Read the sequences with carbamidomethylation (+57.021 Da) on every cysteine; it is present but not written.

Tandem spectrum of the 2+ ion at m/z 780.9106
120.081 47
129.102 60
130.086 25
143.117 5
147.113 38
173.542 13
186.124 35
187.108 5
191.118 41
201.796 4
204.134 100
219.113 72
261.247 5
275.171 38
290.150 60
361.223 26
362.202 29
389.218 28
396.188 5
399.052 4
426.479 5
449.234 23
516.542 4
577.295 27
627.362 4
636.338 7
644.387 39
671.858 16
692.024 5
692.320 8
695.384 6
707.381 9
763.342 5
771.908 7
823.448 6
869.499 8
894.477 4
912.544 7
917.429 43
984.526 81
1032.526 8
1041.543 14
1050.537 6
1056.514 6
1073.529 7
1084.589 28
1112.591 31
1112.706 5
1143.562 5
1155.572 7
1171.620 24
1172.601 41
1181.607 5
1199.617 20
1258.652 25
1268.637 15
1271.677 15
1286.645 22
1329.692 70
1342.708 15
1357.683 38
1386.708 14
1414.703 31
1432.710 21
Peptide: FAAVVRPQDGASSAGK
Confidence in the match: 99%
Modifications: none | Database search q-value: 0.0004 | Order not shown by the fragments: P7-Q8
Peaks accounted for:
120.081 47 F immonium
129.102 60 y1-H2O
130.086 25 y1-NH3
143.117 5 unassigned
147.113 38 y1
173.542 13 unassigned
186.124 35 y2-H2O
187.108 5 y2-NH3
191.118 41 a2
201.796 4 unassigned
204.134 100 y2
219.113 72 b2
261.247 5 unassigned
275.171 38 y3
290.150 60 b3
361.223 26 a4
362.202 29 y4
389.218 28 b4
396.188 5 unassigned
399.052 4 unassigned
426.479 5 unassigned
449.234 23 y5
516.542 4 unassigned
577.295 27 y7
627.362 4 b6-NH3
636.338 7 y13(2+)
644.387 39 b6
671.858 16 y14(2+)
692.024 5 unassigned
692.320 8 y8
695.384 6 unassigned
707.381 9 y15(2+)
763.342 5 unassigned
771.908 7 precursor-H2O(2+)
823.448 6 unassigned
869.499 8 b8
894.477 4 unassigned
912.544 7 unassigned
917.429 43 y10
984.526 81 b9
1032.526 8 unassigned
1041.543 14 b10
1050.537 6 unassigned
1056.514 6 y11-NH3
1073.529 7 y11
1084.589 28 a11
1112.591 31 b11
1112.706 5 unassigned
1143.562 5 unassigned
1155.572 7 y12-NH3
1171.620 24 a12
1172.601 41 y12
1181.607 5 b12-H2O
1199.617 20 b12
1258.652 25 a13
1268.637 15 b13-H2O
1271.677 15 y13
1286.645 22 b13
1329.692 70 a14
1342.708 15 y14
1357.683 38 b14
1386.708 14 a15
1414.703 31 b15
1432.710 21 unassigned

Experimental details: Proteolysis: trypsin. Run on Orbitrap Fusion.